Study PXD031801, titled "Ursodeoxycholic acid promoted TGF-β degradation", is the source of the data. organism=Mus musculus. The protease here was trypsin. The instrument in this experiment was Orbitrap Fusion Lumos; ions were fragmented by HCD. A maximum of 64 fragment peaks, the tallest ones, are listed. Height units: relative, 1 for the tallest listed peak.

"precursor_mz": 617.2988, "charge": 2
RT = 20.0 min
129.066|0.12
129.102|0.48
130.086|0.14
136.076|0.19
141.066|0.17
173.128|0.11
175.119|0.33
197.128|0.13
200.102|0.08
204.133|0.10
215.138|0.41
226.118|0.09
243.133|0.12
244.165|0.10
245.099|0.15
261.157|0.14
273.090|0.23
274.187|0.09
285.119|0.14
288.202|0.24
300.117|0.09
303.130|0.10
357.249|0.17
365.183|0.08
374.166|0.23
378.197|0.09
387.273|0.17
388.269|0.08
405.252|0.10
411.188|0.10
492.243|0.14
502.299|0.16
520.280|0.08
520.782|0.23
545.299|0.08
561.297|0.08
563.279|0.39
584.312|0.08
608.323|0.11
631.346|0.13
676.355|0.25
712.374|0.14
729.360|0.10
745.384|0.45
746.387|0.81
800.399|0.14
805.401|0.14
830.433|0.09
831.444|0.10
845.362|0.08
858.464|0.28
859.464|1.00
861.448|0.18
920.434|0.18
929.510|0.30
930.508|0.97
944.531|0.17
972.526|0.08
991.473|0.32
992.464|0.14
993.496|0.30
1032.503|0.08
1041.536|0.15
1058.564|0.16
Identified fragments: 204.13 y2 +GK, 378.20 y4 +SS, 492.24 y5 +N, 563.28 y6 +A, 676.36 y7 +I, 805.40 y8 +E, 920.43 y9 +D, 991.47 y10 +A, 243.13 b2 +EL, 129.10 y1-H2O, 130.09 y1-NH3, 411.19 b4-H2O, 215.14 a2
Best candidate: ELADEIANSSGK (almost certain, 99%)
Chemical formula: C50H84N14O22
Calculated mass: 1232.5885 Da
Precursor error: -4.4 ppm
Backbone bonds with an ion: 8 of 11
Protein: Myosin-9 (Myh9, Q8VDD5)
Position in protein: 1705-1716
Organism: Mus musculus
Observed mass: 1232.583 Da
Cleavage: one end was not made by the enzyme